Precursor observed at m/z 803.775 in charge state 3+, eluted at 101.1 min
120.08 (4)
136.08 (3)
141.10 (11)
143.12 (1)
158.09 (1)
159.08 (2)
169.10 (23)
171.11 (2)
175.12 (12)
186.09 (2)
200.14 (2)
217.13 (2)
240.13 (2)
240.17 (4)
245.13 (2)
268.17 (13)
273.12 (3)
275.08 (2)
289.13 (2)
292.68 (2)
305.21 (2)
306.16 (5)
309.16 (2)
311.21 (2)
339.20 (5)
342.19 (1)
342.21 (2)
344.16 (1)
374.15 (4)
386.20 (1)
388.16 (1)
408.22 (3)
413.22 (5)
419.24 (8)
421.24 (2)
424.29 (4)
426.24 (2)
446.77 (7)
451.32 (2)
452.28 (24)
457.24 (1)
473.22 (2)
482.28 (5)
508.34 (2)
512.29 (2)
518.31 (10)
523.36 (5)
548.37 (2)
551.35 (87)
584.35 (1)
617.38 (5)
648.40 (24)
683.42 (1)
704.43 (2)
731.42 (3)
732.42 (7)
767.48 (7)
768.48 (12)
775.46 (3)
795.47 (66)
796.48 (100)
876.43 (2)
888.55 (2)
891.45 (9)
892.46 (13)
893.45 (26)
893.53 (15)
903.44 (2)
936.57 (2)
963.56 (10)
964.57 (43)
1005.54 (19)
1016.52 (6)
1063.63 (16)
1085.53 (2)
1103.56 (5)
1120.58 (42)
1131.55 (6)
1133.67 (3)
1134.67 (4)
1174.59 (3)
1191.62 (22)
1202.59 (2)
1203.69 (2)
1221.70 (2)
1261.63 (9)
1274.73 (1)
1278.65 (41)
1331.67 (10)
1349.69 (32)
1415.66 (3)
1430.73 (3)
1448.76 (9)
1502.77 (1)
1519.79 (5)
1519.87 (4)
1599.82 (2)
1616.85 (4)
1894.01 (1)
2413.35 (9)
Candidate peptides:
#1 (+304.21)-FVPFPAVASANIC(+57.02)NVVLMR (confident)
Molecular formula: C104[13C]7H178N26[15N]2O27S2 | Matched intensity: 36% | Bonds covered: 13 of 18 | Organism: Rattus norvegicus | Measured neutral mass: 2408.303 Da | Order not shown by the fragments: P5-A6, V7-A8, S9-I12
Assigned peaks: imm F (120.08), y1-NH3 (158.09), y1 (175.12), int PAV (268.17), int SAN (273.12), y2-NH3 (289.13), intact tag (305.21), y2 (306.16), int PAVA (339.20), int ASAN (344.16), int C(+57.02)NV (374.15), int SANI (386.20), int NIC(+57.02) (388.16), int PFPA (413.22), y3 (419.24), a1 (424.29), int PAVAS (426.24), b1 (452.28), int C(+57.02)NVV (473.22), int PFPAV (512.29), y4 (518.31), a2 (523.36), b2 (551.35), y5 (617.38), b3 (648.40), y6 (731.42), a4 (767.48), b4 (795.47), y7 (891.45), b6 (963.56), b8 (1133.67), b8 M+1 (1134.67)

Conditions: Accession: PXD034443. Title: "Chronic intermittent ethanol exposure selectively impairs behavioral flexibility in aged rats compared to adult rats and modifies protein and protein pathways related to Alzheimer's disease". The specimen is from Rattus norvegicus. Recorded for this sample: material: hippocampus; time: aged (70 weeks old at start); tmt mix: ethanol gavage and water gavage rats; fraction: 4. Protease for the digest: trypsin. Acquired on Q Exactive HF.